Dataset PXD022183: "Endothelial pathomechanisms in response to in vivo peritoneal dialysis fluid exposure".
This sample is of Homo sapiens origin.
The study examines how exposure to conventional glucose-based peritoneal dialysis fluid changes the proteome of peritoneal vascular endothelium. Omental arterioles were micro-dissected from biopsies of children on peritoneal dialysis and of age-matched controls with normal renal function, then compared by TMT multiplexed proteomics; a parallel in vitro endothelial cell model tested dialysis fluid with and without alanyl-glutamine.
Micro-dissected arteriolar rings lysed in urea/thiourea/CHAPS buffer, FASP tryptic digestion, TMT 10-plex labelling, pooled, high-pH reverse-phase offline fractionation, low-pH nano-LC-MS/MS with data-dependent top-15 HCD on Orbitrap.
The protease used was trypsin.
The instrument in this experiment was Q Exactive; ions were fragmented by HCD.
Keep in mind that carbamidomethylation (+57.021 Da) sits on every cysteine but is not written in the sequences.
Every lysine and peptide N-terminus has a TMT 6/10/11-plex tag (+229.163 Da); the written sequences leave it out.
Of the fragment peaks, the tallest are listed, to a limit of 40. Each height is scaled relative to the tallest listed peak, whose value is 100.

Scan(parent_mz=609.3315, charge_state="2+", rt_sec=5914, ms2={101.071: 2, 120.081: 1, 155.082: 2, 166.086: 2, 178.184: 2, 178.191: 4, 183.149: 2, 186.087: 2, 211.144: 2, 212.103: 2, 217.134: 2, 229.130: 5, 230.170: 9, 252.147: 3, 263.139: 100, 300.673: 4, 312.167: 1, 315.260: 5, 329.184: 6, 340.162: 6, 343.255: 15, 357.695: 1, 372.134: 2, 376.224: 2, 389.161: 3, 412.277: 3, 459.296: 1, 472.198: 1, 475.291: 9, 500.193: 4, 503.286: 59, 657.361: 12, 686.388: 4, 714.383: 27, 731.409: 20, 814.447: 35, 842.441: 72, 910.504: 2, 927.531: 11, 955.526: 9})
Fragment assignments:
- y1, 166.09
- y2, 263.14
- y3, 376.22
- b1, 343.26
- b2, 503.29
- b4, 657.36
- b5, 714.38
- b6, 842.44
- b7, 955.53
- a1, 315.26
- a2, 475.29
- a5, 686.39
- a6, 814.45
- a7, 927.53
- internal PG, 155.08
- internal LP-CO, 183.15
- internal GQ, 186.09
- internal LP, 211.14
- internal PGG, 212.10
- internal PGGQ, 340.16
- internal CPGG, 372.13
- imm(Q), 101.07
- imm(F), 120.08
- tag ion, 230.17
Shortlist:
1. LCPGGQLPF (confidence 99%)
PTMs: only the fixed ones
Calculated monoisotopic mass: 1216.6477 Da
Precursor error: +0.6 ppm
Bond coverage: 7 of 8
Protein match: Chloride intracellular channel protein 1 (CLIC1, O00299)
Location: 58-66
Protein's organism: Homo sapiens
Cleavage: one end was not made by the enzyme
Order not shown by the fragments: P3-G4